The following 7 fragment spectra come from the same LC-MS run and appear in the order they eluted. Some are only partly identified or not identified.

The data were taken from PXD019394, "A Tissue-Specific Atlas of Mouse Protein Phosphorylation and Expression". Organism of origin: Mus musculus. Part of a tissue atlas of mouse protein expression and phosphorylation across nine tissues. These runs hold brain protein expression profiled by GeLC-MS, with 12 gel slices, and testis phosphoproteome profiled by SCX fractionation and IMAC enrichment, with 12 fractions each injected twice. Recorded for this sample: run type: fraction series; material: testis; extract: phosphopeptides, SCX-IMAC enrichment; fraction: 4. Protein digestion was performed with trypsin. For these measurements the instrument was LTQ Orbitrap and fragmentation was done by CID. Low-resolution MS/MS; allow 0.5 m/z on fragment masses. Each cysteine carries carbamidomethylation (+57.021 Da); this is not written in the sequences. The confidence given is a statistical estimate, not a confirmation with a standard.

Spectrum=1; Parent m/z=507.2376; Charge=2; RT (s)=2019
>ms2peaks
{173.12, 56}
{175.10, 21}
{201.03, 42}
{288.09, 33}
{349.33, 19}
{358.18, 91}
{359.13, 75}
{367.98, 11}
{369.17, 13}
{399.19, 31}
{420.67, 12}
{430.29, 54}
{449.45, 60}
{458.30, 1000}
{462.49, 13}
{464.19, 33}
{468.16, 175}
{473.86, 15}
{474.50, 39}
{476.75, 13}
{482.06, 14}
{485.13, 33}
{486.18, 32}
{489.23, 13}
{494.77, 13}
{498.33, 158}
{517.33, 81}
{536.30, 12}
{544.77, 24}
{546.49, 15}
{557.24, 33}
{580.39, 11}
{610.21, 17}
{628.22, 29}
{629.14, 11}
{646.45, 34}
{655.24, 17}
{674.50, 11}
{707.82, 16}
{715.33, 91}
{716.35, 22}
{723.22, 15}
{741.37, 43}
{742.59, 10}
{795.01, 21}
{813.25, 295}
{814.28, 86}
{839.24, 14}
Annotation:
  173.12 a2
  175.10 y1
  201.03 b2
  288.09 y2
  358.18 y7-H3PO4^2
  359.13 y3
  399.19 b4-H3PO4
  430.29 y4
  458.30 prec-H3PO4^2
  486.18 b5-H3PO4
  498.33 prec-H2O^2
  517.33 y5
  557.24 b6-H3PO4
  715.33 y7-H3PO4
  716.35 y7-H3PO4+i
  741.37 b8-H3PO4
  813.25 y7
  814.28 y7+i
Peptide candidates: {"SLS[Phospho]ESAALR": "confident"}
Elemental formula: C38H69N12O18P
Error: +1.6 ppm
Cleavages seen: 6 of 8
Precursor neutral mass: 1012.461 Da

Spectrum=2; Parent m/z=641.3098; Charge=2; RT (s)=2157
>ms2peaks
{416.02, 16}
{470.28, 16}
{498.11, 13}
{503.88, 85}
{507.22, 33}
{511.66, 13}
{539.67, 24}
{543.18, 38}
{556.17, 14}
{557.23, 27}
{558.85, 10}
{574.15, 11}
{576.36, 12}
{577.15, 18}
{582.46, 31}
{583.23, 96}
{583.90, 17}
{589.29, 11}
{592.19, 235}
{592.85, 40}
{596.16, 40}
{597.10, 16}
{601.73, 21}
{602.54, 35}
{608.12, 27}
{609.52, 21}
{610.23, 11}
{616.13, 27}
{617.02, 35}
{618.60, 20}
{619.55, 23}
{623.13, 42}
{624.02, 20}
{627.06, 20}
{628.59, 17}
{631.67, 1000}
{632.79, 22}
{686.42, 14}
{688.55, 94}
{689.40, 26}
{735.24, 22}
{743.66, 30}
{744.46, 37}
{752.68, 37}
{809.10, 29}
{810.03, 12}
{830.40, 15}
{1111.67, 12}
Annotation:
  557.23 y5
  583.23 y12-H2O^2 or y12-NH3^2
  596.16 b7
  597.10 b7+i
Peptide candidates: {"VAGGS[Phospho]GSESPLLK": "probable", "VAGGSGS[Phospho]ESPLLK": "unlikely"}
The peaks do not settle the modification site.
Elemental formula: C51H89N14O22P
Error: +2.9 ppm
Cleavages seen: 2 of 12
Precursor neutral mass: 1280.605 Da

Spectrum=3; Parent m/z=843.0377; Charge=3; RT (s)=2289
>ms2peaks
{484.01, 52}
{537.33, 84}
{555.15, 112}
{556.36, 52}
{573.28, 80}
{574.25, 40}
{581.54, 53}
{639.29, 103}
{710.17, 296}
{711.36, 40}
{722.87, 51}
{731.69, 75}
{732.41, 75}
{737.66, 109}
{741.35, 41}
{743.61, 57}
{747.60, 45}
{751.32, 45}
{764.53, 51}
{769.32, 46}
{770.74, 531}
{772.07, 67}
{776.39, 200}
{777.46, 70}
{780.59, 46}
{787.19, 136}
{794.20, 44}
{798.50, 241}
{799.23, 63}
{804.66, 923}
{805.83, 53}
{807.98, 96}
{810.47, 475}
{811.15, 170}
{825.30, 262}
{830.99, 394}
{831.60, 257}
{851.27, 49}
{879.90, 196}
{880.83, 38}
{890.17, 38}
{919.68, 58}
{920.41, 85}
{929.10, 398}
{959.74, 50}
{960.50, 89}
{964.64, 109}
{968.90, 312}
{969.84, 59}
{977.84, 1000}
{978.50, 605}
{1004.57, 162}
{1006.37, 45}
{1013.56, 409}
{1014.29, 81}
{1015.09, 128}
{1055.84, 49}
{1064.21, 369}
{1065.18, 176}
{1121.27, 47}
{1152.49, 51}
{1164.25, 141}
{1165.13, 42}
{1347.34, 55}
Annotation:
  555.15 b6-H2O
  573.28 b6
  574.25 b6+i
  639.29 y11^2
  710.17 y6
  711.36 y6+i
  731.69 b14^2
  737.66 y13-H3PO4^2
  751.32 b8-H2O
  769.32 b8
  776.39 y21^3
  787.19 y13^2
  810.47 prec-H3PO4^3
  830.99 y15-H3PO4^2
  851.27 y14^2
  879.90 y15^2
  920.41 y16-H2O^2
  929.10 y16^2 or y17-H3PO4^2
  964.64 y18-H3PO4^2
  968.90 y17-H2O^2
  977.84 y17^2
  1004.57 y18-H2O^2
  1013.56 y18^2
  1015.09 y19-H3PO4^2
  1064.21 y19^2
  1152.49 b12-H3PO4
  1164.25 y21^2
  1347.34 b13
Peptide candidates: {"LSSLTAPVGEKS[Phospho]PDSTS[Phospho]PSYSTR": "likely", "LSSLTAPVGEKS[Phospho]PDST[Phospho]SPSYSTR": "unlikely"}
The peaks do not settle the modification site.
Precursor neutral mass: 2526.091 Da

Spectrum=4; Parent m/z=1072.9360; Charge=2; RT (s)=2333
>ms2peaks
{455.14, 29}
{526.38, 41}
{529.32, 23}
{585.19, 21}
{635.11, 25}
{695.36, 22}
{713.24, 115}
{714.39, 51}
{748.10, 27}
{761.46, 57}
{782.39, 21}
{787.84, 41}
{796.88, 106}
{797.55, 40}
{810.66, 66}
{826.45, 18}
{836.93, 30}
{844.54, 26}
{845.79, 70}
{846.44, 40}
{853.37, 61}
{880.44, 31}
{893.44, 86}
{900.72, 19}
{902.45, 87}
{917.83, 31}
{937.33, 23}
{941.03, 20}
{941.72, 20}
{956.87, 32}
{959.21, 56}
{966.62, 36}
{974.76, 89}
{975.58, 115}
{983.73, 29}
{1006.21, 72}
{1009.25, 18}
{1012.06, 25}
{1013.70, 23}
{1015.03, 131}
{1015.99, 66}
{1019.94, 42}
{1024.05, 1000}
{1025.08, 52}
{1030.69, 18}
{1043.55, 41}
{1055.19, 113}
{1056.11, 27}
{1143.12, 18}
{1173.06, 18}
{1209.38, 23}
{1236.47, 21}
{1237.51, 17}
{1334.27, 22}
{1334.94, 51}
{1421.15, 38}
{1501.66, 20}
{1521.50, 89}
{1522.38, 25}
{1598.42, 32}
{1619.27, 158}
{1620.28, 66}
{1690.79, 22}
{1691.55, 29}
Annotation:
  455.14 b4
  526.38 b5
  529.32 y5
  695.36 y7-H2O
  713.24 y7
  714.39 y7+i
  782.39 y8-H3PO4
  796.88 y15-H3PO4^2
  845.79 y15^2
  853.37 y16-H3PO4^2
  880.44 y8
  893.44 y16-H2O^2
  902.45 y16^2
  937.33 y9
  1024.05 prec-H3PO4^2
  1209.38 y11-NH3
  1334.27 b12-H3PO4
  1521.50 y14-H3PO4
  1598.42 b14-H2O
  1619.27 y14
  1620.28 y14+i
Peptide candidates: {"DIILAPES[Phospho]CEGS[Phospho]PSSAHSK": "probable", "DIILAPES[Phospho]CEGSPS[Phospho]SAHSK": "unlikely"}
The peaks do not settle the modification site.
Elemental formula: C82H135N23O38P2S
Error: +1.9 ppm
Cleavages seen: 7 of 18
Precursor neutral mass: 2143.857 Da

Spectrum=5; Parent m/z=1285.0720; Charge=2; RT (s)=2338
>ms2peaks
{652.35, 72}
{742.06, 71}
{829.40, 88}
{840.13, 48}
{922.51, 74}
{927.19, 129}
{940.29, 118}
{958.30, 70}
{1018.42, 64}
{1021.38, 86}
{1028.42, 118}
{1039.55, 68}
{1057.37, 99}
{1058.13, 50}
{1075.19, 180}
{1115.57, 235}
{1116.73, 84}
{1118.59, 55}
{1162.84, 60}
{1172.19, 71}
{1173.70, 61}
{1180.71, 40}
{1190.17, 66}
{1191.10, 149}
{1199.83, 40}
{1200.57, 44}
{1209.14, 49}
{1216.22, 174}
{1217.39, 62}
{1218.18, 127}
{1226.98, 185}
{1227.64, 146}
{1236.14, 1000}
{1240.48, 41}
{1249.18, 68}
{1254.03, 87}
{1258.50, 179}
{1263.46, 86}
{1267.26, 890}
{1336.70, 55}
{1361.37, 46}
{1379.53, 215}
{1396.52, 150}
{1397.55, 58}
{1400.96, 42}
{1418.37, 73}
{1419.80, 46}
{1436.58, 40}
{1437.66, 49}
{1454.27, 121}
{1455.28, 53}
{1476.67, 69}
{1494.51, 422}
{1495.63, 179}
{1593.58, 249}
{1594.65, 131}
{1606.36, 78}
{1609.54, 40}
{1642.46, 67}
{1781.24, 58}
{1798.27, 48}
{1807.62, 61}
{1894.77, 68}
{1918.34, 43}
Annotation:
  652.35 y6
  829.40 y9-H3PO4
  840.13 y8
  927.19 y9
  958.30 b11-H2O
  1028.42 y10
  1057.37 b12-H2O
  1075.19 b12
  1115.57 y11
  1116.73 y11+i
  1118.59 y12-H3PO4
  1191.10 y24-H2O^2
  1199.83 y24^2
  1216.22 y12
  1217.39 y12+i
  1236.14 prec-H3PO4^2
  1361.37 y13-H2O
  1379.53 y13
  1396.52 y14-H3PO4
  1397.55 y14-H3PO4+i
  1436.58 b15-H2O
  1494.51 y14
  1593.58 y15
  1594.65 y15+i
  1642.46 b17
  1807.62 y17
  1894.77 y18
Peptide candidates: {"VAGSEGSSSTLVDYTSTSSTGGS[Phospho]PVR": "likely"}
Precursor neutral mass: 2568.129 Da

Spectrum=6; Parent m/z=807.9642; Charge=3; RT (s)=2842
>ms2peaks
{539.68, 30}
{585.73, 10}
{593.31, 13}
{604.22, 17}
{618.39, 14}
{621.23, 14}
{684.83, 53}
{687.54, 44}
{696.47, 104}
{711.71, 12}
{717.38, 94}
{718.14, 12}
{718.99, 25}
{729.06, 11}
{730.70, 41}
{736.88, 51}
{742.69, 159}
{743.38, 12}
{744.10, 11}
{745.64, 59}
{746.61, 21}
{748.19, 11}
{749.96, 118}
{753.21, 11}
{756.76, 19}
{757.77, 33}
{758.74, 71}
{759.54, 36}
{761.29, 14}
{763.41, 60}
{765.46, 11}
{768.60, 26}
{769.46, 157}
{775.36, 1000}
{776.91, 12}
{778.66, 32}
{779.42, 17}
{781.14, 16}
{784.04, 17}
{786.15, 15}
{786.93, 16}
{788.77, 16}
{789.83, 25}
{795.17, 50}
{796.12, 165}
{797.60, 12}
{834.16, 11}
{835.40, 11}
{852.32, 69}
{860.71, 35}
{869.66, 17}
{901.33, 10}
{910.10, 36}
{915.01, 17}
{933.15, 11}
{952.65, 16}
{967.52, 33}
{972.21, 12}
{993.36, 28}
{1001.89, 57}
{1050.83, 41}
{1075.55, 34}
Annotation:
  696.47 y12-H3PO4^2
  717.38 y18-H3PO4^3
  749.96 y18^3
  775.36 prec-H3PO4^3
  852.32 y14^2
  910.10 y15^2
  967.52 y16^2
  1001.89 y17-H3PO4^2
  1050.83 y17^2
  1075.55 y18-H3PO4^2
Peptide candidates: {"SSM[Oxidation]S[Phospho]DDDVDS[Phospho]EDELKMMIAK": "probable", "SS[Phospho]M[Oxidation]SDDDVDS[Phospho]EDELKMMIAK": "unlikely", "S[Phospho]SM[Oxidation]SDDDVDS[Phospho]EDELKMMIAK": "unlikely"}
The peaks do not settle the modification site.
Elemental formula: C89H150N22O46P2S3
Error: -0.2 ppm
Cleavages seen: 5 of 19
Precursor neutral mass: 2420.871 Da

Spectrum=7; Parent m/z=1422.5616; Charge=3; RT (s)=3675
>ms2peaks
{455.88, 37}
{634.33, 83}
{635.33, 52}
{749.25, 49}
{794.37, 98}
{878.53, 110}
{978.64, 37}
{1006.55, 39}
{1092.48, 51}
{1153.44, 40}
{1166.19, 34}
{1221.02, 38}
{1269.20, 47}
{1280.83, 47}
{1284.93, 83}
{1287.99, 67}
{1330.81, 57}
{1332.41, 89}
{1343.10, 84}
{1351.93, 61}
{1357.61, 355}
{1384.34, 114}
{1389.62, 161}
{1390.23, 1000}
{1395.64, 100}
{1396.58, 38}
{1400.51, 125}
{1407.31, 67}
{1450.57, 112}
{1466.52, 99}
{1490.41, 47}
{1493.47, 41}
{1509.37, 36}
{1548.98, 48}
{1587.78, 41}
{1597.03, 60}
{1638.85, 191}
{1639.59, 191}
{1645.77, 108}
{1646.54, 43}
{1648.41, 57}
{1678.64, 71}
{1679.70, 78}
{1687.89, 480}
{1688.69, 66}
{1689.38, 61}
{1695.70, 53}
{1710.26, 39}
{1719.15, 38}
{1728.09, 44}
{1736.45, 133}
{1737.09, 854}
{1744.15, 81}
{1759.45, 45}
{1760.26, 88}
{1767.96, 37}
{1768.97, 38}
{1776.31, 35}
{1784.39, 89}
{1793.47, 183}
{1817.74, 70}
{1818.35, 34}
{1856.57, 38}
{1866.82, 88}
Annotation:
  634.33 y5
  749.25 y6
  794.37 b7
  878.53 y7
  1092.48 y9
  1280.83 b11
  1287.99 y21^2
  1330.81 y33^3
  1332.41 y11-H2O
  1343.10 y22-H2O^2
  1389.62 y12-H2O
  1390.23 prec-H3PO4^3
  1400.51 y23^2
  1466.52 b12
  1493.47 y24^2
  1587.78 b26^2
  1639.59 y27-H3PO4^2
  1687.89 y28-H3PO4^2 or y27^2
  1710.26 b29-H3PO4^2
  1737.09 y28^2
  1744.15 y29-H3PO4^2
  1759.45 b29^2
  1767.96 b30-H3PO4^2
  1784.39 y29-H2O^2
  1793.47 y29^2
  1817.74 y30-H3PO4^2
  1866.82 y30^2
Peptide candidates: {"LYEGAFLPNFQWPQPEPDHEES[Phospho]S[Phospho]GEEDVEDCPSDR": "probable"}
Elemental formula: C178H251N45O72P2S
Error: +1.7 ppm
Cleavages seen: 11 of 34
Precursor neutral mass: 4264.663 Da